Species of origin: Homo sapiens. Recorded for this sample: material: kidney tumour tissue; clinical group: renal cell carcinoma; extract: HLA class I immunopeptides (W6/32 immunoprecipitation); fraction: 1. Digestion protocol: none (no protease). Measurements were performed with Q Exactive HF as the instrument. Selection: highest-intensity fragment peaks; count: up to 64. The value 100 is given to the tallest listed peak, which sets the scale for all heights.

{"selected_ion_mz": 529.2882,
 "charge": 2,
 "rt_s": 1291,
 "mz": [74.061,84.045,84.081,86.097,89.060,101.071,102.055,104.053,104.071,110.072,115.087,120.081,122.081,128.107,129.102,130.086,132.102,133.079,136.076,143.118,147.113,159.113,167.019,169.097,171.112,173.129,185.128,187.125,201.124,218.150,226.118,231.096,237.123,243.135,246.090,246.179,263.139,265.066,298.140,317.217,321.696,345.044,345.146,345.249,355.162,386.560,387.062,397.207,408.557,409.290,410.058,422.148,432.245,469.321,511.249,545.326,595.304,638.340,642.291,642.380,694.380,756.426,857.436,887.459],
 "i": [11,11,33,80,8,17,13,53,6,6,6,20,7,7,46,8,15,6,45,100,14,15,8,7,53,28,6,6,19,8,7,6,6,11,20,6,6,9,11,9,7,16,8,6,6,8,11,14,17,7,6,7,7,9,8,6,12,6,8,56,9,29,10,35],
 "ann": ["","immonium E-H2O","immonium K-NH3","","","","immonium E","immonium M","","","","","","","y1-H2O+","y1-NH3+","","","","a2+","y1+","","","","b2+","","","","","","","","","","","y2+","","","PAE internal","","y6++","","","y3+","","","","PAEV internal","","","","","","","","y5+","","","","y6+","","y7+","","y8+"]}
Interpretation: AVMNPAEVVK
Match confidence: almost certain, 99%
Calculated monoisotopic mass: 1056.5638 Da | Explained intensity: 47% | Bond coverage: 7 of 9 | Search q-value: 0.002 | Species: Homo sapiens | Precursor neutral mass: 1056.562 Da | Order not fixed by the main ion series: A1-V2, A6-E7